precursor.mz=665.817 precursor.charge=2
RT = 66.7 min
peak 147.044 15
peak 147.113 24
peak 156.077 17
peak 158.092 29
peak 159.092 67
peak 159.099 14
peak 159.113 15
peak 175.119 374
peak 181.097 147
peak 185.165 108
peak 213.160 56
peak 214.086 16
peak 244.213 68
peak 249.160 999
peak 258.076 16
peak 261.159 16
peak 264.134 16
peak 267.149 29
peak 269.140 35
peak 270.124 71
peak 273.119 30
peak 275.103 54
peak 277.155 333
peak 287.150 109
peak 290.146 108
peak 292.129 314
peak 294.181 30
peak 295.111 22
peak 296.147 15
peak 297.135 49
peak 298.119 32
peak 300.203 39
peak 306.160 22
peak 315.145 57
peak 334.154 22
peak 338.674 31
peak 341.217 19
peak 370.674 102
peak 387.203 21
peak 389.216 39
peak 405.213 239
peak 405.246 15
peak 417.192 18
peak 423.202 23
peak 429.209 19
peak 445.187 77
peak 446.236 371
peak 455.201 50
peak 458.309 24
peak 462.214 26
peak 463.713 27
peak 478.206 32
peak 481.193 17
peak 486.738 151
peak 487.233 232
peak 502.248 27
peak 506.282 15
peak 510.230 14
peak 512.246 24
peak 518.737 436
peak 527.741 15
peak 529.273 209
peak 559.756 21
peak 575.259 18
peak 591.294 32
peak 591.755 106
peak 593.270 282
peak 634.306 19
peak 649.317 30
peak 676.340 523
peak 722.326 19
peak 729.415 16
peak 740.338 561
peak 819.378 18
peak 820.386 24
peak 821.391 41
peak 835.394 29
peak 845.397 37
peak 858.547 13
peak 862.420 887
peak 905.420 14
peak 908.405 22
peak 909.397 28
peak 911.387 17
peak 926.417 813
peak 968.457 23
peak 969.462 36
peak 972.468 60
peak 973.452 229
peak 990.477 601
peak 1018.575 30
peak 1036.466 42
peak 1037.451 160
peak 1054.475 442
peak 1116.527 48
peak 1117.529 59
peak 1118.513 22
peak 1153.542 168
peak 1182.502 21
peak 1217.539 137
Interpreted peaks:
m/z 249.160: a2
m/z 862.420: y7-CH4SO
m/z 926.417: y7
m/z 990.477: y8-CH4SO
m/z 740.338: y6
m/z 676.340: y6-CH4SO
m/z 1054.475: y8
m/z 518.737: y8-H2O++
m/z 175.119: y1
m/z 446.236: y4
m/z 277.155: b2
m/z 292.129: internal YQ
m/z 593.270: y5
m/z 405.213: b3
m/z 529.273: y5-CH4SO
m/z 1153.542: y9-CH4SO
m/z 1037.451: y8-NH3
m/z 1217.539: y9
m/z 287.150: internal QW-CO
m/z 290.146: y2
m/z 370.674: y6++
m/z 159.092: imm. W
m/z 315.145: internal QW
m/z 455.201: y7-NH3++
m/z 1036.466: y8-H2O
m/z 821.391: b6-CH4SO
m/z 389.216: y3
m/z 591.294: b4
m/z 478.206: internal YQW
m/z 338.674: y6-CH4SO++
m/z 273.119: y2-NH3
m/z 158.092: y1-NH3
m/z 909.397: y7-NH3
m/z 463.713: y7++
m/z 462.214: internal QWF
m/z 334.154: internal WF
m/z 908.405: y7-H2O
m/z 295.111: internal FM(ox)
m/z 306.160: internal WF-CO
m/z 387.203: b3-H2O
m/z 429.209: y4-NH3
m/z 722.326: y6-H2O
m/z 575.259: y5-H2O
m/z 481.193: internal WFM(ox)
m/z 264.134: internal YQ-CO
m/z 527.741: y8++
Proposed peptide: IYQWFM(ox)GVDR
Probability correct: 0.99
Formula: C62H87N15O16S; Explained intensity: 79%; Cleavages seen: 9 of 9; Organism: Entamoeba histolytica; Measured neutral mass: 1329.619 Da; Residues the ladder does not order: none

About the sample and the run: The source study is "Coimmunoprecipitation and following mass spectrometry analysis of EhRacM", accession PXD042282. The sample was taken from Entamoeba histolytica HM-1:IMSS. Sample details: strain: HM-1:IMSS; material: trophozoites; genotype: empty vector (pEhEx-HA mock); treatment: DSP crosslinking; medium: BIS medium; extract: anti-HA co-immunoprecipitation eluate. Enzyme: trypsin. Note that the instrument was Orbitrap Fusion Lumos.